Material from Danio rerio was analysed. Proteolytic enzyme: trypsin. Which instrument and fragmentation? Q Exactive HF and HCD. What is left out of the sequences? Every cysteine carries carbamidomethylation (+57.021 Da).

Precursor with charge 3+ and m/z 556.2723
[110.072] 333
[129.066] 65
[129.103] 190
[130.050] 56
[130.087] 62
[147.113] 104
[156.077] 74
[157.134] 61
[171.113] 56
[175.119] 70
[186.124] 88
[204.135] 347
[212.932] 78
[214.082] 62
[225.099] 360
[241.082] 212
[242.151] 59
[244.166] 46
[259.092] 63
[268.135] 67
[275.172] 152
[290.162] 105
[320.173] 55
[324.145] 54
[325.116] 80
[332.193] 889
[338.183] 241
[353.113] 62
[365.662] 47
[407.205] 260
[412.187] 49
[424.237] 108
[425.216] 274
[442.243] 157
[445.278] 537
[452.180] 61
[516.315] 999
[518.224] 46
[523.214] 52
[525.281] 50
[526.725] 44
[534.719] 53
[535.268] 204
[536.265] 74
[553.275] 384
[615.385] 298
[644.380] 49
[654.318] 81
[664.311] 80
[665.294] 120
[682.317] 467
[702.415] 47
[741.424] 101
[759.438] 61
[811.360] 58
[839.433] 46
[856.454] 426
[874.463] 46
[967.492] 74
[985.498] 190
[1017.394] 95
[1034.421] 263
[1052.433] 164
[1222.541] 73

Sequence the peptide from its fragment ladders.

The precursor at m/z 556.2723 with charge 3+ has a neutral mass of 1665.795 Da.

The y series is read from the C-terminus and starts from water plus a proton (19.018):
y1 147.113: +128.095 = K
y2 204.135: +57.022 = G
y3 275.172: +71.037 = A
y4 332.193: +57.021 = G
y5 445.278: +113.085 = L/I
y6 516.315: +71.037 = A
y7 615.385: +99.070 = V
y8 702.415: +87.030 = S
y9 759.438: +57.023 = G
y10 856.454: +97.016 = N(-17.03)
y11 985.498: +129.044 = E
Last y -> MH+ (whole peptide): 681.30 = a gap, not read here

Here is the b series, read from the N-terminus and starting from a proton (1.007):
b2 225.099: +224.092 = a gap (could be H + S, in either order)
b3 338.183: +113.084 = L/I
b4 425.216: +87.033 = S
b5 553.275: +128.059 = Q
b6 682.317: +129.042 = E
b7 811.360: +129.043 = E
b? 1052.433: +241.073 = a gap, not read here
b? 1222.541: +170.108 = a gap (could be A + V, or G + L/I, in either order)

These steps get as far as <gap 224.092>LSQEEN[-17.0265]GSVALGAGK, leaving the gaps open. L is written for L/I.

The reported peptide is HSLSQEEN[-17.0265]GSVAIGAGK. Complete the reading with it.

224.092 = HS (calculated 224.091)
The peptide's calculated mass is 1665.796 Da.

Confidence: 0.90
Annotated peaks: 147.113 (y1); 204.135 (y2); 275.172 (y3); 332.193 (y4); 445.278 (y5); 516.315 (y6); 615.385 (y7); 702.415 (y8); 759.438 (y9); 856.454 (y10); 985.498 (y11); 225.099 (b2); 338.183 (b3); 425.216 (b4); 553.275 (b5); 682.317 (b6); 811.360 (b7); 1052.433 (b10); 1222.541 (b12); 129.103 (y1-H2O); 130.087 (y1-NH3); 186.124 (y2-H2O); 741.424 (y9-H2O); 839.433 (y10-NH3); 967.492 (y11-H2O); 320.173 (b3-H2O); 407.205 (b4-H2O); 535.268 (b5-H2O); 268.135 (b5-H2O^2); 664.311 (b6-H2O); 665.294 (b6-NH3); 1034.421 (b10-H2O); 525.281 (a5); 654.318 (a6); 129.066 (internal GA); 171.113 (internal VA); 241.082 (internal EE-H2O); 242.151 (internal AIG); 259.092 (internal EE); 110.072 (Imm-H)